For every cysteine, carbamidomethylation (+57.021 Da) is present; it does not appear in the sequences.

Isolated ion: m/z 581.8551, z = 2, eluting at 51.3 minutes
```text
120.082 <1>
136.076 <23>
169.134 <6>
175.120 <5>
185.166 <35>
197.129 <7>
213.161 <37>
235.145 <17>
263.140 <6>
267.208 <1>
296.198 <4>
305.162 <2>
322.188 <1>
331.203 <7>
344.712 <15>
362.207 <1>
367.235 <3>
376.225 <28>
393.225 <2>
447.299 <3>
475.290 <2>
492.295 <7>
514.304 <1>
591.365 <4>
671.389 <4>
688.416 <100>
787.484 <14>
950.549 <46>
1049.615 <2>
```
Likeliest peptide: LVYVPVVAFR [0.99]
Mods: none | Mass error: +4.0 ppm | Explained intensity: 98% | Cleavages seen: 9 of 9 | Protein: Sphingosine kinase 1 (SPHK1, Q9NYA1) | Position in protein: 319-328 | Protein's organism: Homo sapiens | Neutral mass: 1161.696 Da | Order taken from the database: none
Ions assigned: 120.082 imm F | 136.076 imm Y | 169.134 internal VP-CO | 175.120 y1 | 185.166 a2 | 197.129 internal VP | 213.161 b2 | 235.145 internal VY-CO | 263.140 internal VY | 296.198 internal VPV | 305.162 y2-NH3 | 322.188 y2 | 344.712 y6²⁺ | 362.207 internal VYV | 367.235 internal PVVA | 376.225 b3 | 393.225 y3 | 447.299 a4 | 475.290 b4 | 492.295 y4 | 514.304 internal PVVAF | 591.365 y5 | 671.389 y6-NH3 | 688.416 y6 | 787.484 y7 | 950.549 y8 | 1049.615 y9

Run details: Sample species: Homo sapiens. Fragmentation used: HCD.